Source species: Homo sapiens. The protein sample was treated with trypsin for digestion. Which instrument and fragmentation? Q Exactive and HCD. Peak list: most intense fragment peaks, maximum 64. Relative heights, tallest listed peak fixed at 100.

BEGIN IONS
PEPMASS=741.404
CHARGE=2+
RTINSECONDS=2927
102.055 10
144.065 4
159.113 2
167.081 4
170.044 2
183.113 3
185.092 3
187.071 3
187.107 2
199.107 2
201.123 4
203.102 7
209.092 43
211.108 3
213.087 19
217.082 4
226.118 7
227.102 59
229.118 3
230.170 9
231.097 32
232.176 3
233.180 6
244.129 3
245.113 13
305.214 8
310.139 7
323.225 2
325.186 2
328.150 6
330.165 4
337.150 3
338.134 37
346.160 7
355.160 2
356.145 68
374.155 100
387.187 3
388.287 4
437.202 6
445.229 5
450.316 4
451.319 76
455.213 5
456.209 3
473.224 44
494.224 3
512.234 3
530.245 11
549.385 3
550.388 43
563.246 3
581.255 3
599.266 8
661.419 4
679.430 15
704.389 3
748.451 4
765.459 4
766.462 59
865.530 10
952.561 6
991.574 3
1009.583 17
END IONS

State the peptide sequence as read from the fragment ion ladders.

Since the precursor at m/z 741.404 has charge 2+, its neutral mass is 1480.793 Da.

y ladder, starting at 19.018 for water plus a proton, read from the C-terminus:
y1 451.319: +432.301 = K(+304.21)
y2 550.388: +99.069 = V
y3 679.430: +129.042 = E
y4 766.462: +87.032 = S
y5 865.530: +99.068 = V
y6 952.561: +87.031 = S
y7 1009.583: +57.022 = G
From: last y ion; to: whole peptide (MH+); difference: 472.22 = an unassigned stretch

b series (read from the N-terminus; start 1.007, a proton):
b1 144.065: +143.058 = T with the terminal +42.01
b2 245.113: +101.048 = T
b3 374.155: +129.042 = E
b4 473.224: +99.069 = V
b5 530.245: +57.021 = G

The matching sequence is [Acetyl]-TTEVGSVSEVK[TMTpro], which has a calculated mass of 1480.795 Da.

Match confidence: 99%
Peak assignments:
451.319,y1
550.388,y2
679.430,y3
766.462,y4
865.530,y5
952.561,y6
1009.583,y7
144.065,b1
245.113,b2
374.155,b3
473.224,b4
530.245,b5
661.419,y3-H2O
748.451,y4-H2O
991.574,y7-H2O
227.102,b2-H2O
356.145,b3-H2O
455.213,b4-H2O
512.234,b5-H2O
599.266,b6-H2O
346.160,a3
445.229,a4
159.113,SV-CO internal
187.107,SV internal
201.123,EV-CO internal
203.102,TE-CO internal
211.108,EV-H2O internal
213.087,TE-H2O internal
217.082,SE internal
226.118,VGS-H2O internal
229.118,EV internal
231.097,TE internal
244.129,VGS internal
330.165,TEV internal
387.187,TEVG internal
102.055,imm. E
305.214,tag ion